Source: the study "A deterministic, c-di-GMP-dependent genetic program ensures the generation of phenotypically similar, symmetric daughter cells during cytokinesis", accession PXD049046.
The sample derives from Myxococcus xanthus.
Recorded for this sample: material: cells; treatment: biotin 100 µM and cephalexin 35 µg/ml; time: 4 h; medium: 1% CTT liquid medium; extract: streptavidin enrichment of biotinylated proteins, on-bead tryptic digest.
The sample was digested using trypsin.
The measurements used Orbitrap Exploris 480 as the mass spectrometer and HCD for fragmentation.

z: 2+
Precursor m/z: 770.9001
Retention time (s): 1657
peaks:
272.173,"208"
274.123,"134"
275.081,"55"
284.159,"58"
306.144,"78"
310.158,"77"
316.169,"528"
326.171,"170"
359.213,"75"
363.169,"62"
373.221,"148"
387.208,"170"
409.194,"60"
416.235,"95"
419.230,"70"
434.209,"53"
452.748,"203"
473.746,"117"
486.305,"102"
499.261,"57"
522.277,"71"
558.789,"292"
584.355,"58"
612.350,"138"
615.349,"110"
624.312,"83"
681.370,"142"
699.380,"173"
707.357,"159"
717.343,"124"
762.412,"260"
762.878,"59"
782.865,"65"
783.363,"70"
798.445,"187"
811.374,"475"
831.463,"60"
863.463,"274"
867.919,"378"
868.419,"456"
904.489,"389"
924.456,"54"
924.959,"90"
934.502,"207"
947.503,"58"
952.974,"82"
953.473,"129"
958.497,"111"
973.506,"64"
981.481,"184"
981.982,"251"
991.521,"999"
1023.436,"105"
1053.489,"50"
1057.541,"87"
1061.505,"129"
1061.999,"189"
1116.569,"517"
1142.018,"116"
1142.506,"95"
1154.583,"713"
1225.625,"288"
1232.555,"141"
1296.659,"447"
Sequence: LMAAYGATFELTPR
ID confidence: 90%
PTMs: none
Chemical formula: C70H109N17O20S
Calculated mass: 1539.7755 Da
Error: +6.5 ppm
Backbone bonds with an ion: 11 of 13
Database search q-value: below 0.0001
Ions assigned: y2 (272.173), int MAA (274.123), int AAY (306.144), b3 (316.169), a4 (359.213), int AAYG (363.169), y3 (373.221), b4 (387.208), y4 (486.305), y5 (615.349), y6 (762.412), y7 (863.463), y8 (934.502), y9-H2O (973.506), y9 (991.521), y10 (1154.583), y11 (1225.625), y12 (1296.659)